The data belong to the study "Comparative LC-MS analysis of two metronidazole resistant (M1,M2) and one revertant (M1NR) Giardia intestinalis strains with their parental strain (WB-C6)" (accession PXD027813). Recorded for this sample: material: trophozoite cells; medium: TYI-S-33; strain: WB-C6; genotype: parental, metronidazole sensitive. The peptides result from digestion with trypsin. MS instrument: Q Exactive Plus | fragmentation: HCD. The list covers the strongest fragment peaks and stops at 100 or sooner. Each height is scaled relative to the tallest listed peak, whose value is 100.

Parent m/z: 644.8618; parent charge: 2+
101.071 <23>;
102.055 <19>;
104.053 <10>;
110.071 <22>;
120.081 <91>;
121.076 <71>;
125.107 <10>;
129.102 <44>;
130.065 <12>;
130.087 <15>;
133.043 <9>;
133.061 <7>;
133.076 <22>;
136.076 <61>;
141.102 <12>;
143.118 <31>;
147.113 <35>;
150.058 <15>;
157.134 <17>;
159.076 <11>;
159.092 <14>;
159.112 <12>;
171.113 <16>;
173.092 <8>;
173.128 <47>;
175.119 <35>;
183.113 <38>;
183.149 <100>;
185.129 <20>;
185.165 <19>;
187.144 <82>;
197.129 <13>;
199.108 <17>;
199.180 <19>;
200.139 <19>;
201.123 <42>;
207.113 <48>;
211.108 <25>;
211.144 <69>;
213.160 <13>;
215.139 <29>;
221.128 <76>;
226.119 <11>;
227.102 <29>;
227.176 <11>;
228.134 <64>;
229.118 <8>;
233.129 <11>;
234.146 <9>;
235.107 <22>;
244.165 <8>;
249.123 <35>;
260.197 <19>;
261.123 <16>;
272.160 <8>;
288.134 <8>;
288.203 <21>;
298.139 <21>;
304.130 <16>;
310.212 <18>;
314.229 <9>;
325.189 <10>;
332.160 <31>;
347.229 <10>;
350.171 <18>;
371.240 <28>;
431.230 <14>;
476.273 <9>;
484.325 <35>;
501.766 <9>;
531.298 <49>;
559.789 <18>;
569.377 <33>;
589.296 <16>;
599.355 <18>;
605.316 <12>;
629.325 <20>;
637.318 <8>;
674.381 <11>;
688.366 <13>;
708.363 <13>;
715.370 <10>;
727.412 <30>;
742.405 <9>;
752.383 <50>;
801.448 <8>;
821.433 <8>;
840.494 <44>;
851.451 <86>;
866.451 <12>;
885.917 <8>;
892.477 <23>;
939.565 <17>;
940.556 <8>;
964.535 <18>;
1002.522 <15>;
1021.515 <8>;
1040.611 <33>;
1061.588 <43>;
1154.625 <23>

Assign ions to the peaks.
147.11 (y1), 234.15 (y2), 347.23 (y3), 476.27 (y4), 605.32 (y5), 752.38 (y6), 851.45 (y7), 964.54 (y8), 1061.59 (y9), 531.30 (y9²⁺), 228.13 (b2), 325.19 (b3), 129.10 (y1-H2O), 130.09 (y1-NH3), 211.11 (b2-NH3), 200.14 (a2), 310.21 (internal PIV), 715.37 (internal PIVFEE), 102.06 (E immonium), 120.08 (F immonium)

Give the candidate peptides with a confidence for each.
LNPIVFEELSK [99%]

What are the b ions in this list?
b2 and b3.

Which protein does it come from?
Importin N-terminal domain-containing protein (GL50803_0061554, A0A644EY25, Giardia intestinalis), residues 471 to 481.

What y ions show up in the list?
y1, y2, y3, y4, y5, y6, y7, y8 and y9.

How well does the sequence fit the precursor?
A theoretical m/z of 644.8610 puts the error at +1.2 ppm.